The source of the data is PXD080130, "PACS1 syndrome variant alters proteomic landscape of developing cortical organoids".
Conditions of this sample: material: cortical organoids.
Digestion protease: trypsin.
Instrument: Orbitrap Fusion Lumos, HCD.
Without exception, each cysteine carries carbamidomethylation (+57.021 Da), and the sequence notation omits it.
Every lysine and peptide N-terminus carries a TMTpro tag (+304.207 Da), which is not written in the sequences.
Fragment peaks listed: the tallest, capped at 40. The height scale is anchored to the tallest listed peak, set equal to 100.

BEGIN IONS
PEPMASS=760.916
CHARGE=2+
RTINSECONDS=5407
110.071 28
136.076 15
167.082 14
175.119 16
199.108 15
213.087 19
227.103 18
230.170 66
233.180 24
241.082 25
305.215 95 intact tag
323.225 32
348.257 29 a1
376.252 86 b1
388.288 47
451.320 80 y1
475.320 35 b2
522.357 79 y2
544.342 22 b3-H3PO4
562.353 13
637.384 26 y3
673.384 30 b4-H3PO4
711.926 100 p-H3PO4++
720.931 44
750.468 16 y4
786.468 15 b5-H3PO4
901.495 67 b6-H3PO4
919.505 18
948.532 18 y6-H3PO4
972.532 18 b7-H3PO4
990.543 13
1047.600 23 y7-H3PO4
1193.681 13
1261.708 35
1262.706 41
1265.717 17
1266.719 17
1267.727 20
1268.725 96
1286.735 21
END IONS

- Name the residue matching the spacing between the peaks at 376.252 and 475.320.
  They sit 99.068 apart, and that matches valine (V) (residue mass 99.068).

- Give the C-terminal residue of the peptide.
  Lysine, K.

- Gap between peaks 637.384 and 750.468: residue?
  A difference of 113.084 is observed; it matches leucine or isoleucine (L/I), residue mass 113.084.

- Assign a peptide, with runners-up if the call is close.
  AVS[+79.9663]ELDAK
Match probability: 0.99
Other candidates: none

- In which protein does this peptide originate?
  Tyrosine 3-monooxygenase (TH, P07101), residues 17 to 24.

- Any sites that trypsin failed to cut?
  No missed sites.

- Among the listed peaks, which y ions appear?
  y1, y2, y3 and y4.